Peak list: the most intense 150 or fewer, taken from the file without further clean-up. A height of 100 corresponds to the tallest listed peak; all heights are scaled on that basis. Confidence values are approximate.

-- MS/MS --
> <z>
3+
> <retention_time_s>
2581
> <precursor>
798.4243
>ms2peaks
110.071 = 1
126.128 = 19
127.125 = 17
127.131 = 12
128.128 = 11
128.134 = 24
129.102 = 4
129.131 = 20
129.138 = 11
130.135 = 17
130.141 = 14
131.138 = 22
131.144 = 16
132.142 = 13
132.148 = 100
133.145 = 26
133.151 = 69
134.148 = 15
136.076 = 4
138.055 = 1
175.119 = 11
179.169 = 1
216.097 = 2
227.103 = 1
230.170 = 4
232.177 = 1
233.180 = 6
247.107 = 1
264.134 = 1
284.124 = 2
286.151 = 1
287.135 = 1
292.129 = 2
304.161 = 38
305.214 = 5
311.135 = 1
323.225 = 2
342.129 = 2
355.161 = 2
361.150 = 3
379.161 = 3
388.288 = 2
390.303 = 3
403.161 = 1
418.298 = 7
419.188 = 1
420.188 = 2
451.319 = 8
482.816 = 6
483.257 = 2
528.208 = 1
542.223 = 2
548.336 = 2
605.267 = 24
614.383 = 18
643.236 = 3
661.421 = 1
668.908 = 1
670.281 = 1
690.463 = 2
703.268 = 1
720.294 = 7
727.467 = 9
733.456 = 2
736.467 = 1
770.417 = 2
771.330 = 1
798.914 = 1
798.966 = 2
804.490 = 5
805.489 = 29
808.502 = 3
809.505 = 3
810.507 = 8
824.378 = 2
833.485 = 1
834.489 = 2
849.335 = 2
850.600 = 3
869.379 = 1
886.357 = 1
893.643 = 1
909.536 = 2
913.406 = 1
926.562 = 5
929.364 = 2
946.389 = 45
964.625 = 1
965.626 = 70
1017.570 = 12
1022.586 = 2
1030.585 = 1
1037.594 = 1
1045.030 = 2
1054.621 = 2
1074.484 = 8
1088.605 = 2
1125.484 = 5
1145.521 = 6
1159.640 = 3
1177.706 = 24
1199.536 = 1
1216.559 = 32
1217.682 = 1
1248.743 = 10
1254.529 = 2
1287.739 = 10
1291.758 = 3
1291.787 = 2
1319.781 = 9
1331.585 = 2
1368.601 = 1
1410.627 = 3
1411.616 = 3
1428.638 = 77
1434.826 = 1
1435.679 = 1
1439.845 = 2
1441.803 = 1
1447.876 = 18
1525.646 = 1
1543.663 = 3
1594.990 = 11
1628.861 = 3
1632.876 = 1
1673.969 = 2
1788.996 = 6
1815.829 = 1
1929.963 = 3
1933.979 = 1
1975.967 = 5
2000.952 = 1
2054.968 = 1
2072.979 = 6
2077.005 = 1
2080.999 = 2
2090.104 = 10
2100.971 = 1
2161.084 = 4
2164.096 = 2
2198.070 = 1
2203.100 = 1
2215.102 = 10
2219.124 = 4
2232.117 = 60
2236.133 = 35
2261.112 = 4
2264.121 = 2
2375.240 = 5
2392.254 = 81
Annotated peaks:
reporter ion: 126.128
reporter ion: 127.125
reporter ion: 127.131
reporter ion: 128.128
reporter ion: 128.134
reporter ion: 129.131
reporter ion: 129.138
reporter ion: 130.135
reporter ion: 130.141
reporter ion: 131.138
reporter ion: 131.144
reporter ion: 132.142
reporter ion: 132.148
reporter ion: 133.145
reporter ion: 133.151
reporter ion: 134.148
y1: 175.119
y2-18: 286.151
y2-17: 287.135
y2: 304.161
tag ion: 305.214
y3: 419.188
y4: 605.267
b3: 661.421
y5-17: 703.268
y5: 720.294
y6: 849.335
y7-17: 929.364
y7: 946.389
b8: 1447.876
b10: 1673.969
b11: 1788.996
b13: 2090.104
Best candidate: IK[TMTpro]DPDAAK[TMTpro]PEDWDER, probability 0.99
Modified residues: a TMTpro tag on K2 and a TMTpro tag on K8
Molecular formula: C93[13C]14H167N23[15N]4O34
Calculated mass: 2392.2520 Da
Bond coverage: 8 of 14
From protein: Calreticulin (Calr, P18418)
Organism: Rattus norvegicus
Precursor neutral mass: 2392.251 Da
Residues the ladder does not order: I1-D3, P4-K8

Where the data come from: Material from Rattus norvegicus was analysed. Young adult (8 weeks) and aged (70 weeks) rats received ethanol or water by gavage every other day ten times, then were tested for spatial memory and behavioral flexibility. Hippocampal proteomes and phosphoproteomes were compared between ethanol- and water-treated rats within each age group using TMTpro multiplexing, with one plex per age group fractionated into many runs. Sample conditions: material: hippocampus; time: young adult (8 weeks old at start); tmt mix: ethanol gavage and water gavage rats; fraction: 21. The protein sample was treated with trypsin for digestion. Acquisition was done on Q Exactive HF.